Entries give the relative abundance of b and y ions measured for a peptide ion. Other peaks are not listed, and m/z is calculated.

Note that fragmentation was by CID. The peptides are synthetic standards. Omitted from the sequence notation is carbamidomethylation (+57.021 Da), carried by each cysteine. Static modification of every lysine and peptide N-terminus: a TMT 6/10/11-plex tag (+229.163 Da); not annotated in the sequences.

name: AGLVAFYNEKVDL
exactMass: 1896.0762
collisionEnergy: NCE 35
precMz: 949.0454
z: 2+
msms:
  301.207: 3  # b1
  358.229: 7  # b2
  471.313: 18  # b3
  570.381: 19  # b4
  641.418: 15  # b5
  703.455: 8  # y4
  776.450: 32  # b10(2+)
  788.487: 11  # b6
  825.985: 16  # b11(2+)
  832.498: 9  # y5
  883.498: 100  # b12(2+)
  951.550: 2  # b7
  1065.593: 3  # b8
  1109.604: 11  # y7
  1194.636: 6  # b9
  1256.672: 13  # y8
  1327.710: 18  # y9
  1426.778: 8  # y10
  1539.862: 1  # y11
  1596.883: 4  # y12

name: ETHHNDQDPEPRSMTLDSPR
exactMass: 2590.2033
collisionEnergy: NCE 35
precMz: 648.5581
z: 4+
msms:
  359.204: 9  # y3
  367.693: 2  # b4(2+)
  424.714: 2  # b5(2+)
  474.231: 1  # y4
  482.228: 6  # b6(2+)
  546.257: 4  # b7(2+)
  562.599: 1  # b12(3+)
  580.298: 41  # y10(2+)
  581.937: 5  # y15(3+)
  587.315: 2  # y5
  591.610: 2  # b13(3+)
  597.319: 7  # b3
  603.771: 94  # b8(2+)
  619.951: 2  # y16(3+)
  635.290: 1  # b14(3+)
  665.638: 2  # y17(3+)
  693.346: 100  # y12(2+)
  716.818: 19  # b10(2+)
  734.378: 3  # b4
  745.010: 13  # b17(3+)
  750.859: 2  # y13(2+)
  806.371: 2  # b19(3+)
  814.888: 3  # y14(2+)
  848.421: 1  # b5
  872.402: 3  # y15(2+)
  929.423: 4  # y16(2+)

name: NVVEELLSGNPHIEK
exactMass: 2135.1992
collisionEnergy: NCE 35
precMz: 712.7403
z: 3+
msms:
  344.213: 6  # b1
  376.276: 26  # y1
  378.234: 15  # y4(2+)
  426.761: 51  # y5(2+)
  443.282: 9  # b2
  483.782: 3  # y6(2+)
  505.318: 76  # y2
  512.293: 12  # y7(2+)
  542.350: 14  # b3
  555.809: 13  # y8(2+)
  612.351: 27  # y9(2+)
  618.402: 100  # y3
  668.893: 14  # y10(2+)
  671.393: 18  # b4
  733.414: 7  # y11(2+)
  755.461: 22  # y4
  759.909: 49  # b12(2+)
  797.936: 3  # y12(2+)
  800.435: 36  # b5
  816.451: 25  # b13(2+)
  847.470: 8  # y13(2+)
  852.514: 49  # y5
  880.973: 22  # b14(2+)
  897.004: 3  # y14(2+)
  913.519: 33  # b6
  966.557: 4  # y6
  1023.578: 7  # y7
  1026.603: 20  # b7
  1110.610: 9  # y8
  1113.635: 8  # b8
  1170.657: 3  # b9
  1223.695: 2  # y9
  1284.700: 32  # b10

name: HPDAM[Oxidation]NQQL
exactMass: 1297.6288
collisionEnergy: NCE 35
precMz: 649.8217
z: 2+
msms:
  260.160: 2  # y2
  367.229: 13  # b1
  456.216: 3  # b6(2+)
  502.262: 2  # y4
  520.245: 24  # b7(2+)
  579.309: 9  # b3
  584.274: 100  # b8(2+)
  720.334: 3  # y6
  797.381: 7  # b5
  911.424: 5  # b6
  932.414: 12  # y8
  1039.483: 13  # b7

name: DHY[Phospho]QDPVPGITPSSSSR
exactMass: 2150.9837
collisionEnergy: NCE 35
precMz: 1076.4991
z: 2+
msms:
  345.197: 4  # b1
  482.256: 2  # b2
  620.300: 12  # y6
  631.276: 1  # b8(2+)
  650.331: 1  # y13(2+)
  659.787: 1  # b9(2+)
  721.348: 11  # y7
  725.286: 4  # b3
  815.379: 2  # b12(2+)
  834.432: 2  # y8
  835.875: 2  # y15(2+)
  853.344: 4  # b4
  891.453: 2  # y9
  904.404: 1  # y16(2+)
  968.371: 79  # b5
  988.506: 52  # y10
  989.443: 17  # b16(2+)
  1164.492: 29  # b7
  1184.627: 100  # y12
  1299.654: 3  # y13
  1318.567: 1  # b9
  1431.651: 6  # b10
  1670.742: 1  # y15
  1807.801: 6  # y16

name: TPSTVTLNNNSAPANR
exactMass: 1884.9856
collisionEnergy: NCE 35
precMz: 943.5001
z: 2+
msms:
  331.218: 22  # b1
  457.252: 23  # y4
  515.303: 3  # b3
  528.289: 6  # y5
  615.321: 7  # y6
  616.350: 9  # b4
  715.419: 13  # b5
  729.364: 5  # y7
  778.395: 9  # y15(2+)
  816.466: 9  # b6
  843.407: 7  # y8
  957.450: 16  # y9
  1043.593: 5  # b8
  1070.534: 11  # y10
  1157.636: 4  # b9
  1171.581: 31  # y11
  1270.650: 10  # y12
  1271.679: 8  # b10
  1358.711: 7  # b11
  1371.698: 7  # y13
  1429.748: 24  # b12
  1458.729: 3  # y14
  1555.782: 100  # y15
  1597.838: 1  # b14
  1711.881: 7  # b15

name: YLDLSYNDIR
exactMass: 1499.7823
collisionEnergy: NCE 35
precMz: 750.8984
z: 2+
msms:
  288.203: 61  # y2
  393.234: 8  # b1
  403.230: 2  # y3
  506.318: 6  # b2
  621.345: 54  # b3
  680.336: 2  # y5
  734.429: 10  # b4
  767.368: 4  # y6
  821.461: 7  # b5
  880.452: 42  # y7
  984.524: 3  # b6
  995.479: 6  # y8
  1098.567: 3  # b7
  1108.563: 7  # y9
  1213.594: 100  # b8
  1326.678: 4  # b9

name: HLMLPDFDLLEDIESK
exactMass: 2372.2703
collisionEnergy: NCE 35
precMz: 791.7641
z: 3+
msms:
  376.276: 33  # y1
  463.308: 47  # y2
  468.762: 1  # b6(2+)
  475.256: 2  # y6(2+)
  480.313: 2  # b2
  542.297: 1  # b7(2+)
  592.350: 69  # y3
  599.810: 12  # b8(2+)
  611.354: 4  # b3
  656.352: 44  # b9(2+)
  705.434: 14  # y4
  712.894: 29  # b10(2+)
  724.438: 10  # b4
  776.901: 1  # y11(2+)
  777.415: 51  # b11(2+)
  820.461: 20  # y5
  821.490: 7  # b5
  825.427: 5  # y12(2+)
  834.929: 76  # b12(2+)
  891.471: 89  # b13(2+)
  936.517: 2  # b6
  949.504: 17  # y6
  955.992: 100  # b14(2+)
  999.508: 76  # b15(2+)
  1004.031: 1  # y15(2+)
  1062.588: 6  # y7
  1198.613: 2  # b8
  1311.697: 2  # b9
  1424.781: 1  # b10

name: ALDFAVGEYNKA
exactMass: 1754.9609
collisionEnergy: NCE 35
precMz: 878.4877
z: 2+
msms:
  301.207: 13  # b1
  414.291: 12  # b2
  447.313: 7  # y2
  529.318: 100  # b3
  561.356: 10  # y3
  676.387: 29  # b4
  724.419: 30  # y4
  747.424: 50  # b5
  833.964: 43  # b11(2+)
  846.492: 47  # b6
  853.462: 10  # y5
  903.514: 7  # b7
  910.483: 67  # y6
  1009.552: 34  # y7
  1032.556: 20  # b8
  1080.589: 25  # y8
  1195.620: 6  # b9
  1227.657: 79  # y9
  1309.663: 6  # b10
  1342.684: 16  # y10
  1455.768: 10  # y11

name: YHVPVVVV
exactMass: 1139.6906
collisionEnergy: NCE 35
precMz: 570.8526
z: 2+
msms:
  217.155: 2  # y2
  363.710: 3  # b4(2+)
  413.245: 29  # b5(2+)
  462.779: 100  # b6(2+)
  512.313: 3  # b7(2+)
  512.344: 97  # y5
  530.292: 3  # b2
  629.361: 29  # b3
  825.482: 6  # b5
  924.550: 8  # b6

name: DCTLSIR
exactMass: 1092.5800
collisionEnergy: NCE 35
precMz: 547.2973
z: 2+
msms:
  175.119: 28  # y1
  244.663: 1  # y4(2+)
  288.203: 6  # y2
  345.197: 51  # b1
  375.235: 9  # y3
  488.319: 10  # y4
  505.228: 11  # b2
  589.367: 12  # y5
  606.275: 41  # b3
  719.360: 61  # b4
  749.397: 95  # y6
  806.392: 100  # b5
  919.476: 31  # b6